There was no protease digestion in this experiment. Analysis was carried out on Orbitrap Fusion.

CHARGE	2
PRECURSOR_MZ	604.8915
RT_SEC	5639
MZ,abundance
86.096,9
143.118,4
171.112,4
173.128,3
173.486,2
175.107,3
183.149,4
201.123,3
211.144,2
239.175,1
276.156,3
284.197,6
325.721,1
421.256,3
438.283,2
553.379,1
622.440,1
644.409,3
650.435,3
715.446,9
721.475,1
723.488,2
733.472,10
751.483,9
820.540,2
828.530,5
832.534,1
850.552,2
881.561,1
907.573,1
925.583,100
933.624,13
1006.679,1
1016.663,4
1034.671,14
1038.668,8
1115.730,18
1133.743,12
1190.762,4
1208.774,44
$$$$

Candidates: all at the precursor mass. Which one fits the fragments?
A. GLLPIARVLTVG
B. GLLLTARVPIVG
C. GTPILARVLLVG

The answer is GLLPIARVLTVG, option A. b and y ions matched to peaks: 14 for A, 7 for B and 3 for C.

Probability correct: 0.99
Assigned peaks: 86.096: Imm-L/I, 143.118: a2, 171.112: b2, 173.128: TV-28 internal, 175.107: y2, 183.149: LP-28 internal, 201.123: TV internal, 211.144: LP internal, 276.156: y3, 284.197: b3, 438.283: PIAR internal, 644.409: y6, 650.435: PIARVL internal, 715.446: y7, 721.475: b7, 820.540: b8, 828.530: y8, 907.573: y9-18, 925.583: y9, 933.624: b9, 1006.679: a10, 1016.663: b10-18, 1034.671: b10, 1038.668: y10, 1115.730: b11-18, 1133.743: b11, 1208.774: precursor